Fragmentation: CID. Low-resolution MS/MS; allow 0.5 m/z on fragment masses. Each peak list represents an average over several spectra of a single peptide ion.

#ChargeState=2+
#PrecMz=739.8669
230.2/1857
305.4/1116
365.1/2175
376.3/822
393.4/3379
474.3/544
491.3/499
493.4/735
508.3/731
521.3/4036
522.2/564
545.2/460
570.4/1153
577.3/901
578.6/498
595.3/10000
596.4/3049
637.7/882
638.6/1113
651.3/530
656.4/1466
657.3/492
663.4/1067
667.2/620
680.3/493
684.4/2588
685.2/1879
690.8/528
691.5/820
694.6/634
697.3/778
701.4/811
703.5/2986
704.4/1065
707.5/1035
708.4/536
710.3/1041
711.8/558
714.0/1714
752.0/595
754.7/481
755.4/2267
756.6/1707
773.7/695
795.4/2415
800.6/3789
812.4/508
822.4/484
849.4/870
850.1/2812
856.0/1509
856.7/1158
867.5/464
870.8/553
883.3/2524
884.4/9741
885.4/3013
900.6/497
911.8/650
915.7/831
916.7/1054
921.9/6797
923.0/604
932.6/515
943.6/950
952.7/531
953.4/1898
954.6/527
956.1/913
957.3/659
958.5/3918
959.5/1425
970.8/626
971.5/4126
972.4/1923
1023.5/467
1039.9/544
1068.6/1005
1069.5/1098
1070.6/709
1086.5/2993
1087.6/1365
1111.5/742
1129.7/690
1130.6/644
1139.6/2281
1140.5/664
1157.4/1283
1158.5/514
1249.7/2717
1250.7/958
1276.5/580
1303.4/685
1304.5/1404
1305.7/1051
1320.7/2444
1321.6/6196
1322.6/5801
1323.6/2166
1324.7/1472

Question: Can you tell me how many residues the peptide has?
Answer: A total of 9 residues.

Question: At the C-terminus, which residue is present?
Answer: Arginine, R.

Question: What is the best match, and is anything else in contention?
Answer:
1. [TMT6plex]-YQYAESWFR: 99%

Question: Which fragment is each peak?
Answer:
| m/z | ion |
|---|---|
| 393.4 | b1 |
| 491.3 | y3-NH3 |
| 493.4 | a2 |
| 508.3 | y3 |
| 521.3 | b2 |
| 522.2 | b2 13C |
| 577.3 | y4-H2O |
| 595.3 | y4 |
| 596.4 | y4 13C |
| 656.4 | a3 |
| 684.4 | b3 |
| 755.4 | b4 |
| 795.4 | y6 |
| 867.5 | b5-NH3 |
| 884.4 | b5 |
| 885.4 | b5 13C |
| 953.4 | b6-H2O |
| 958.5 | y7 |
| 959.5 | y7 13C |
| 971.5 | b6 |
| 972.4 | b6 13C |
| 1069.5 | y8-NH3 |
| 1070.6 | y8-NH3 13C |
| 1086.5 | y8 |
| 1087.6 | y8 13C |
| 1129.7 | a7 |
| 1139.6 | b7-H2O |
| 1304.5 | b8 |
| 1305.7 | b8 13C |

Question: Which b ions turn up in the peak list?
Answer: b1, b2, b3, b4, b5, b6 and b8.

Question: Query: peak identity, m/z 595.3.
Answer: The peak at m/z 595.3 belongs to y4, i.e. the last 4 residues (SWFR), charge 1+.

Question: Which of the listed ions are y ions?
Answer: y3, y4, y6, y7 and y8.